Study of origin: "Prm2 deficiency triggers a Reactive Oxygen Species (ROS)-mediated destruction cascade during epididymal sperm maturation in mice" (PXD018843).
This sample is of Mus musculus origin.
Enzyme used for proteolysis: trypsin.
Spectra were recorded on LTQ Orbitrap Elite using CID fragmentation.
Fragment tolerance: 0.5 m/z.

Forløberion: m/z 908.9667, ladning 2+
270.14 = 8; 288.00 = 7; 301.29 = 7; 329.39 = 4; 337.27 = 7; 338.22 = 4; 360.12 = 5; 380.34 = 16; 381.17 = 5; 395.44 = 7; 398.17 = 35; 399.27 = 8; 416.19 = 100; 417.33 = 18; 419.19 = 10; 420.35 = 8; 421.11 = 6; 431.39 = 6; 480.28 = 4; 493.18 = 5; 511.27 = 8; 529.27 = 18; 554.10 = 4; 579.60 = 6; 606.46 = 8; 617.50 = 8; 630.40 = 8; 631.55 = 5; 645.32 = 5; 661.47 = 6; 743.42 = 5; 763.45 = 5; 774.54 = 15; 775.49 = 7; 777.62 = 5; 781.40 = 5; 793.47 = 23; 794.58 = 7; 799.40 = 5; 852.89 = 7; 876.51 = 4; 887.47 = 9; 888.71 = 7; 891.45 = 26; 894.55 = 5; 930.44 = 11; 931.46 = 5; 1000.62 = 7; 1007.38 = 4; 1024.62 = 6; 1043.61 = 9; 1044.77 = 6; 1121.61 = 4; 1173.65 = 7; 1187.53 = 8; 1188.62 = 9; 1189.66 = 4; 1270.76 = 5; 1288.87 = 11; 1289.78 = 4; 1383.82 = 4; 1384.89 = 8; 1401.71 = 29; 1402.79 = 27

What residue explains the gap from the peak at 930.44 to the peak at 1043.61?
The gap comes to 113.17. The residue that fits is leucine or isoleucine (L/I), residue mass 113.08.

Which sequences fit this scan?
IPAPEHEIHYTLPDGK
Confidence: 0.99

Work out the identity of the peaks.
398.17 → y4-H2O
399.27 → y4-H2O isotope
416.19 → y4
417.33 → y4 isotope
480.28 → a5
511.27 → y5-H2O
529.27 → y5
617.50 → a6
630.40 → y6
645.32 → b6
774.54 → b7
793.47 → y7
794.58 → y7 isotope
887.47 → b8
930.44 → y8
931.46 → y8 isotope
1024.62 → b9
1043.61 → y9
1044.77 → y9 isotope
1187.53 → b10
1270.76 → b11-H2O
1383.82 → b12-H2O
1401.71 → b12
1402.79 → b12 isotope